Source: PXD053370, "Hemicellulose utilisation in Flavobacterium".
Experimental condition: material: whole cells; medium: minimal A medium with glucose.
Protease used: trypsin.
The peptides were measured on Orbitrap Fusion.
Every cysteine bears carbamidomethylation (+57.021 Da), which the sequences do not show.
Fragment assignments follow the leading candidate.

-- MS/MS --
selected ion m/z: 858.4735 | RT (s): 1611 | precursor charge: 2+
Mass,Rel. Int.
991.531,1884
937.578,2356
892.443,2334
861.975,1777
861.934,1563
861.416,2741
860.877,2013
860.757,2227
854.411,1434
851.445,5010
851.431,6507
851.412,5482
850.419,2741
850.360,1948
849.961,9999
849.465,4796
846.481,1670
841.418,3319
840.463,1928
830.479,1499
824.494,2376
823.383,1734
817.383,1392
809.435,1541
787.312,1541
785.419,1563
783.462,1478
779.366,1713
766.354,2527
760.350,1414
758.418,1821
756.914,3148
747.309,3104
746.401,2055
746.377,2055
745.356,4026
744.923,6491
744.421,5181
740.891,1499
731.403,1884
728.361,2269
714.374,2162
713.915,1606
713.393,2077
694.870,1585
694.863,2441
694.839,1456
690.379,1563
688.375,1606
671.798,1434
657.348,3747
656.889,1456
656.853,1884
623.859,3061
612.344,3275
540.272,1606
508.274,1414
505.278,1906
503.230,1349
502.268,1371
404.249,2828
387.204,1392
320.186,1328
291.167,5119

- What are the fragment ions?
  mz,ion
291.17,y3 +SGK
404.25,y4 +I
612.34,y6 +AH
824.49,y8 +VI
937.58,y9 +I
744.42,y14++
779.37,b7
892.44,b8 +I
656.85,b12++
713.39,b13++ +I
756.91,b14++ +S
785.42,b15++ +G
849.47,prec-H2O++
849.96,prec-NH3++
744.92,y14++ iso1

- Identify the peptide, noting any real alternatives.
  1. VELENGHIVIAHISGK - confident, 99%

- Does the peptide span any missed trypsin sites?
  No site was missed.

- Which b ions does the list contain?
  b7, b8, b12, b13, b14 and b15.

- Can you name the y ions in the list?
  y3, y4, y6, y8, y9 and y14.